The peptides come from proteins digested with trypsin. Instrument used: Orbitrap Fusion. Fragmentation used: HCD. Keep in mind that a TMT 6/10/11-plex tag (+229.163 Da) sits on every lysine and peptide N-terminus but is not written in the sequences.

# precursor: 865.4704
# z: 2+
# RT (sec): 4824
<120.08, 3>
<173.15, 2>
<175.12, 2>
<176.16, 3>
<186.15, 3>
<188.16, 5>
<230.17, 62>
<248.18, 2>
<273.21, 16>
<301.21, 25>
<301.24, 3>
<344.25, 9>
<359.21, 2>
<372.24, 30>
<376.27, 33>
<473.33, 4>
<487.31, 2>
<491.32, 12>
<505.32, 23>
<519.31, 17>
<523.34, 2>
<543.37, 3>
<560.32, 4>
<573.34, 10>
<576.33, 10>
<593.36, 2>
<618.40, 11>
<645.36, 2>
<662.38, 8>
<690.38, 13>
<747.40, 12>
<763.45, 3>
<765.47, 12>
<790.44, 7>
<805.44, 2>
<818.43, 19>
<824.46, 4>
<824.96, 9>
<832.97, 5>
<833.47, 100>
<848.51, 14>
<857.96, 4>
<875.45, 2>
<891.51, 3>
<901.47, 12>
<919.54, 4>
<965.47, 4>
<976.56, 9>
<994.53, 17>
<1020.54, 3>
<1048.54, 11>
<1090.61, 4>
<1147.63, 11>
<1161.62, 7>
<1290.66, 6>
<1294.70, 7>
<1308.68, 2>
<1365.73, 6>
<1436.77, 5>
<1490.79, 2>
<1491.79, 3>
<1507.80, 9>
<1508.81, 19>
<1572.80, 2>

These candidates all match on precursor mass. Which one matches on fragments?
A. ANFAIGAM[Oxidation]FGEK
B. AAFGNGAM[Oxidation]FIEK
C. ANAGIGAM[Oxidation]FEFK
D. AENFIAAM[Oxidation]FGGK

Answer: B

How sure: high, 99%
Fragment assignments: 120.08: F immonium | 230.17: whole tag | 273.21: a1 | 301.21: b1 | 344.25: a2 | 372.24: b2 | 376.27: y1 | 487.31: y2-H2O | 491.32: a3 | 505.32: y2 | 519.31: b3 | 576.33: b4 | 618.40: y3 | 662.38: a5 | 690.38: b5 | 747.40: b6 | 765.47: y4 | 790.44: a7 | 818.43: b7 | 833.47: prec-CH4SO++ | 848.51: y5-CH4SO | 901.47: b8-CH4SO | 919.54: y6-CH4SO | 965.47: b8 | 976.56: y7-CH4SO | 1048.54: b9-CH4SO | 1090.61: y8-CH4SO | 1147.63: y9-CH4SO | 1161.62: b10-CH4SO | 1290.66: b11-CH4SO | 1294.70: y10-CH4SO | 1365.73: y11-CH4SO